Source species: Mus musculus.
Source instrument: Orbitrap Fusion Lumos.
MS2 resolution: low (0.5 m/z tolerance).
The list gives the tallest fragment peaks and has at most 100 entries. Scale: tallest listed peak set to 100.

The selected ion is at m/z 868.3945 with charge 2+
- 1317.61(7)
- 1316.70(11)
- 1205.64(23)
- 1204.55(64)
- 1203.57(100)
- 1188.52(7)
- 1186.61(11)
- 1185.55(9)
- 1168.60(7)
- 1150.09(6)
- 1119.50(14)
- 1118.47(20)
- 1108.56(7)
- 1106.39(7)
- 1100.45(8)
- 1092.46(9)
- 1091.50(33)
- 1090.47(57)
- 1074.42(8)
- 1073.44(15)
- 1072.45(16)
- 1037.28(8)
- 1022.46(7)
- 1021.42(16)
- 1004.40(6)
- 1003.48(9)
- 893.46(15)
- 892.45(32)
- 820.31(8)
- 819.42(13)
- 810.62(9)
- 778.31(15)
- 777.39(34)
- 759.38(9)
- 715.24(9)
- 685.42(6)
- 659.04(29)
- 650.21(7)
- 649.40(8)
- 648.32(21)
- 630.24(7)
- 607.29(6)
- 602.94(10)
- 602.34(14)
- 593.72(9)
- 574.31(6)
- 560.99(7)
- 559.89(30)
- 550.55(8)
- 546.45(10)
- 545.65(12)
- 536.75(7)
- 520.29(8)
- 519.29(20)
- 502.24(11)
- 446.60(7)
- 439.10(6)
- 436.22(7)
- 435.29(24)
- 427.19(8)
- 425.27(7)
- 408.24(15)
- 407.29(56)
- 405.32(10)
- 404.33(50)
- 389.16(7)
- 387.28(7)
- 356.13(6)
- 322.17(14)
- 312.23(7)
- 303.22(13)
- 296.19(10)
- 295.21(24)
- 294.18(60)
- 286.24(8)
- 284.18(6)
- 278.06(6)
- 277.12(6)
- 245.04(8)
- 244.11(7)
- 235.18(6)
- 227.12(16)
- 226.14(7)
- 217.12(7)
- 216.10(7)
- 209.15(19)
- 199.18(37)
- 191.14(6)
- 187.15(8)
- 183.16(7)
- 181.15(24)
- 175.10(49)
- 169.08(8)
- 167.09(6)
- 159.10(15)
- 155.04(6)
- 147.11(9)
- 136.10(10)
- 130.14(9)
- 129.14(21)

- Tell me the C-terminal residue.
  It is arginine (R).

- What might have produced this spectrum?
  {"[-17.0265]-QPLLLS[+79.9663]EDEEDTKR": 0.99}

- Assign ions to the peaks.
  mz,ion
175.10,y1
303.22,y2
404.33,y3
519.29,y4
648.32,y5
777.39,y6
892.45,y7
1021.42,y8
1188.52,y9
209.15,b2
322.17,b3
435.29,b4
286.24,y2-NH3
387.28,y3-NH3
630.24,y5-H2O
759.38,y6-H2O
1003.48,y8-H2O
1090.47,y9-H3PO4
1203.57,y10-H3PO4
602.34,y10-H3PO4²⁺
1316.70,y11-H3PO4
659.04,y11-H3PO4²⁺
191.14,b2-H2O
181.15,a2
294.18,a3
407.29,a4
502.24,y4-NH3 or y8-H2O²⁺
819.42,parent-H3PO4²⁺
405.32,y3+i
436.22,b4+i
520.29,y4+i
649.40,y5+i
778.31,y6+i
893.46,y7+i
1022.46,y8+i
1091.50,y9-H3PO4+i
1204.55,y10-H3PO4+i
1317.61,y11-H3PO4+i

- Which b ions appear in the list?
  b2, b3 and b4.

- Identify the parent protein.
  Eukaryotic translation initiation factor 3 subunit C (Eif3c, Q8R1B4), residues 34 to 47.